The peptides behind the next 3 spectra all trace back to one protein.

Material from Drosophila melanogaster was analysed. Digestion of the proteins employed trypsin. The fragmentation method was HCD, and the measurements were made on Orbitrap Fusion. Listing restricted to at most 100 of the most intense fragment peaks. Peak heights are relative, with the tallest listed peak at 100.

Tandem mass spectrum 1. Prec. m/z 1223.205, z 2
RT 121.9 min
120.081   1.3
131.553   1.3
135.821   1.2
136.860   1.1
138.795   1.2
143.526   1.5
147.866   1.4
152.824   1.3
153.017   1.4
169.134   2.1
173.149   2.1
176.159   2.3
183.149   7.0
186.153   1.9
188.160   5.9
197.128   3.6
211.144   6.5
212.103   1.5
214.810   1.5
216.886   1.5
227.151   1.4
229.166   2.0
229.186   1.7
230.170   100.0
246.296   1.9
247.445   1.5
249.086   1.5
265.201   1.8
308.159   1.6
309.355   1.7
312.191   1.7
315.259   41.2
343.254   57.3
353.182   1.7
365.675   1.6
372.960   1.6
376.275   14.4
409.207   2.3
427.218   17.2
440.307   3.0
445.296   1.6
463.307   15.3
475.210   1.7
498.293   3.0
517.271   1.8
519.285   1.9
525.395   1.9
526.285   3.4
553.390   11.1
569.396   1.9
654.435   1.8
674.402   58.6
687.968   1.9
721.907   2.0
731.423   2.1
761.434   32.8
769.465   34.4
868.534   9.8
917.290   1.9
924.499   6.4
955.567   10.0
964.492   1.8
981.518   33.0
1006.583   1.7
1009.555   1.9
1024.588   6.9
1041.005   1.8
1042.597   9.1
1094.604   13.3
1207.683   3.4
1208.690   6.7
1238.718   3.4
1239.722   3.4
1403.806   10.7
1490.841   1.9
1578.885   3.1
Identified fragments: 376.275 y1, 463.307 y2, 674.402 y4, 761.434 y5, 924.499 y6, 981.518 y7, 1094.604 y8, 1207.683 y9, 1403.806 y11, 1490.841 y12, 343.254 b1, 440.307 b2, 553.390 b3, 654.435 b4, 769.465 b5, 868.534 b6, 955.567 b7, 1042.597 b8, 1238.718 b10, 445.296 y2-18, 964.492 y7-17, 1024.588 b8-18, 315.259 a1, 525.395 a3, 169.134 internal-PV-28, 183.149 internal-PL-28, 197.128 internal-PV, 211.144 internal-PL, 212.103 internal-PN, 312.191 internal-PLT, 427.218 internal-PLTD, 526.285 internal-PLTDV, 230.170 tag ion, 1239.722 b10 iso1
Rank 1: [+229.1629]-LPLTDVSSPVILGYSPNSK[+229.1629]
Match probability: 99%

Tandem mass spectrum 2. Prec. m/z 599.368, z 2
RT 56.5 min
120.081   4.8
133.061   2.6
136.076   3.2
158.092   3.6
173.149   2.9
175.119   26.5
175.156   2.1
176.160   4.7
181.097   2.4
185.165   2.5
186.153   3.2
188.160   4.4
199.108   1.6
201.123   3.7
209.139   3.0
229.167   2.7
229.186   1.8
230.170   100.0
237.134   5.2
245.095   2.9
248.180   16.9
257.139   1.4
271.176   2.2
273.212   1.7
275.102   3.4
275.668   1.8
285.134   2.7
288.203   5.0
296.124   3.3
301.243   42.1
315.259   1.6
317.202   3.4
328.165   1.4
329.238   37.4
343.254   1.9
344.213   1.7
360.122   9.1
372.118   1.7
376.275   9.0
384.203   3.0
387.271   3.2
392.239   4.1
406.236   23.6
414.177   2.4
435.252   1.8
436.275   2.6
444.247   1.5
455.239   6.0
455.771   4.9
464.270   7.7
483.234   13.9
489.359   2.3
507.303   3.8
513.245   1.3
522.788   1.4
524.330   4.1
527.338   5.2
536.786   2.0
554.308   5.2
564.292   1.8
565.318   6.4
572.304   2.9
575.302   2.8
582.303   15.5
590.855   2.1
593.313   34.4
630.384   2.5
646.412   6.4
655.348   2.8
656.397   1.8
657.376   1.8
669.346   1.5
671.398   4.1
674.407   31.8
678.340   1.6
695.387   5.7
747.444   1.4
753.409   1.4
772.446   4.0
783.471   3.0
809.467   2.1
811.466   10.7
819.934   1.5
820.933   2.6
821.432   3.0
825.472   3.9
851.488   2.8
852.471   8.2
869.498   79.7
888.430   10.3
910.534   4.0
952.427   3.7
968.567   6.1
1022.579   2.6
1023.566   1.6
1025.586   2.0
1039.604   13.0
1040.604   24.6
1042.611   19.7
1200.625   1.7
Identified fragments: 175.119 y1, 288.203 y2, 387.271 y3, 524.330 y4, 671.398 y5, 772.446 y6, 869.498 y7, 435.252 y7^2, 329.238 b1, 527.338 b3, 674.407 b4, 811.466 b5, 406.236 b5^2, 910.534 b6, 455.771 b6^2, 158.092 y1-17, 271.176 y2-17, 507.303 y4-17, 851.488 y7-18, 852.471 y7-17, 656.397 b4-18, 301.243 a1, 646.412 a4, 783.471 a5, 590.855 precursor-17^2, 181.097 internal-PT-18, 199.108 internal-PT, 209.139 internal-HV-28, 237.134 internal-HV, 257.139 internal-FH-28, 285.134 internal-FH, 384.203 internal-FHV, 483.234 internal-PTFH, 582.303 internal-PTFHV, 695.387 internal-PTFHVI, 120.081 imm. F, 230.170 tag ion
Rank 1: [+229.1629]-VPTFHVIR
Match probability: 99%

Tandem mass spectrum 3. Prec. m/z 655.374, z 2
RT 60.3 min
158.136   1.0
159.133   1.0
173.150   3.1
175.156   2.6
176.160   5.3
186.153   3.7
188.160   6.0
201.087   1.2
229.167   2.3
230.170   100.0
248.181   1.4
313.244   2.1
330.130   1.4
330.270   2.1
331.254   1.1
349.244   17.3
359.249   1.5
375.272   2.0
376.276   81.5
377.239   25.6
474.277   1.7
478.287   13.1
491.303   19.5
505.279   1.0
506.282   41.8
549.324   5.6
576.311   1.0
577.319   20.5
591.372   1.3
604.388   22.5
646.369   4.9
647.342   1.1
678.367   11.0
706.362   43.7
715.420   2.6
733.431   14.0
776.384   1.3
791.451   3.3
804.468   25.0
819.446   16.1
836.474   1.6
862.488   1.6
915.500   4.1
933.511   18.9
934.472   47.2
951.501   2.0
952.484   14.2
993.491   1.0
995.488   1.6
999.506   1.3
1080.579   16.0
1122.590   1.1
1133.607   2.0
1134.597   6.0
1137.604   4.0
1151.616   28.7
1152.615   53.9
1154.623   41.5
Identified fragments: 376.276 y1, 491.303 y2, 604.388 y3, 733.431 y4, 804.468 y5, 933.511 y6, 377.239 b1, 506.282 b2, 577.319 b3, 706.362 b4, 819.446 b5, 934.472 b6, 359.249 y1-17, 474.277 y2-17, 715.420 y4-18, 915.500 y6-18, 349.244 a1, 478.287 a2, 549.324 a3, 678.367 a4, 791.451 a5, 646.369 precursor-18^2, 201.087 internal-EA, 330.130 internal-EAE, 230.170 tag ion
Rank 1: [+229.1629]-FEAELDK[+229.1629]
Match probability: 99%

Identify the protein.
Transmembrane protein 11 homolog, mitochondrial (Pmi, Q8IQ56).

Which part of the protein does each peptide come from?
VPTFHVIR (12-19), FEAELDK (31-37), LPLTDVSSPVILGYSPNSK (130-148).

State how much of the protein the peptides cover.
Sequence coverage: 34/182 residues, 19%.